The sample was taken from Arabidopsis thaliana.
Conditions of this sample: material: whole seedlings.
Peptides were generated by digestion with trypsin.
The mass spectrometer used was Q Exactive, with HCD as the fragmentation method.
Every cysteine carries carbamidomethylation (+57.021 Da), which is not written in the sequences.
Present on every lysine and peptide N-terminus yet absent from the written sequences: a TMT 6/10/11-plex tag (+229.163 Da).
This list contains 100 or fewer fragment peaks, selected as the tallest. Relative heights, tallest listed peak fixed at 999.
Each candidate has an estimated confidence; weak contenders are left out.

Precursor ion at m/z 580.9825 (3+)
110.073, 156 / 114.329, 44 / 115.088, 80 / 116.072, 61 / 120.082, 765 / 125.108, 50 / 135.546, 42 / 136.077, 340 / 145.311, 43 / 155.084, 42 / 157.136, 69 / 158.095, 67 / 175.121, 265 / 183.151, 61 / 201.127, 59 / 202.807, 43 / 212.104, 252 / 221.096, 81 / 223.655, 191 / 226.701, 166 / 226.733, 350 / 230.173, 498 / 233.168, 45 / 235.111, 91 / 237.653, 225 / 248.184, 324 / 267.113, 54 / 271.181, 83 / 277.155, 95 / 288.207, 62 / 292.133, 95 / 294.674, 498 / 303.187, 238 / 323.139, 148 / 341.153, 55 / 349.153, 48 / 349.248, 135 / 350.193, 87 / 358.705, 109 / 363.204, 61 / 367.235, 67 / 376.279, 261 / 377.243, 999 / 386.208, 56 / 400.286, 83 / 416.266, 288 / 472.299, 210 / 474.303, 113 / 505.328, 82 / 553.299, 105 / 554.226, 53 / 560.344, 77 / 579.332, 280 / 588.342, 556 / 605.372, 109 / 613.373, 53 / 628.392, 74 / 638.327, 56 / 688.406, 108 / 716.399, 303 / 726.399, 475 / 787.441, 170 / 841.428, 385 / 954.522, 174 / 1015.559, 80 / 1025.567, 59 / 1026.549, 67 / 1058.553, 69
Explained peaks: y1 +R 175.121; y2 +L 288.207; y4 +GA 416.266; y5 +Y 579.332; y6 +F 726.399; y7 +D 841.428; y8 +L 954.522; y9 +A 1025.567; b1 +F 377.243; b2 +P 474.303; b3 +N 588.342; b4 +Q 716.399; b5 +A 787.441; b7 +LD 1015.559; y1-NH3 158.095; y2-NH3 271.181; a1 349.248; a3 560.344; a4 688.406; internal PN 212.104; internal YG 221.096; internal YGA 292.133; Imm-F 120.082; Imm-Y 136.077; whole tag 230.173
Interpretation: FPNQALDFYGALR - 90%
PTMs: only the fixed ones
Elemental formula: C79[13C]4H122N19[15N]O21
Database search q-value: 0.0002
Observed mass: 1739.926 Da
Order not fixed by the main ion series: G10-A11